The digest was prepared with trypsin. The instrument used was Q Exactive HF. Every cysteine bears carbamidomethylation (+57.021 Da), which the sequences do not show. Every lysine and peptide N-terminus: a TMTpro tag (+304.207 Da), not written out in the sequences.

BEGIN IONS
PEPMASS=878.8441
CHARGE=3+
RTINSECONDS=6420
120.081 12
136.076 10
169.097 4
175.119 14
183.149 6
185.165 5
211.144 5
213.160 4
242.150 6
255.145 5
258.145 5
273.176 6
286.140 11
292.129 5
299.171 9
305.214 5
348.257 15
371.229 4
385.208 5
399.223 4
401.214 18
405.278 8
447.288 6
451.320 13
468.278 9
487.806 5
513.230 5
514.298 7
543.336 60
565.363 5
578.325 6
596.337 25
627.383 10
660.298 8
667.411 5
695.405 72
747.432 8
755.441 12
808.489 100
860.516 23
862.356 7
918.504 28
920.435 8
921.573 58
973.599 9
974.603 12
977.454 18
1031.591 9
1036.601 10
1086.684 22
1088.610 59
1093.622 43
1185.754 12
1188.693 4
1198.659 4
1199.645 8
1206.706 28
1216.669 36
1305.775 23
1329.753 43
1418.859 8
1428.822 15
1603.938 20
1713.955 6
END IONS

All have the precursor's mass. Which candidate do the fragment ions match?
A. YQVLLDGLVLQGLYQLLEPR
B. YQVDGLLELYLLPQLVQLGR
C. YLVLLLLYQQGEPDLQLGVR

Option A. In terms of matched b and y ions, the counts are 23 for A, 5 for B and 2 for C.

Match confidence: 0.99
Peaks accounted for: 136.076: imm. Y | 175.119: y1 | 185.165: int(VL-CO) | 213.160: int(VL) | 242.150: int(LQ) | 255.145: y2-NH3 | 286.140: int(LDG) | 292.129: int(YQ) | 299.171: int(LQG) | 305.214: whole tag | 385.208: int(DGLV) | 399.223: int(LLDG) | 401.214: y3 | 468.278: b1 | 514.298: y4 | 578.325: b2-H2O | 596.337: b2 | 627.383: y5 | 667.411: a3 | 695.405: b3 | 755.441: y6 | 808.489: b4 | 918.504: y7 | 921.573: b5 | 1031.591: y8 | 1036.601: b6 | 1088.610: y9 | 1093.622: b7 | 1188.693: b8-H2O | 1198.659: y10-H2O | 1199.645: y10-NH3 | 1206.706: b8 | 1216.669: y10 | 1305.775: b9 | 1329.753: y11 | 1418.859: b10 | 1428.822: y12 | 1603.938: b12 | 1713.955: y15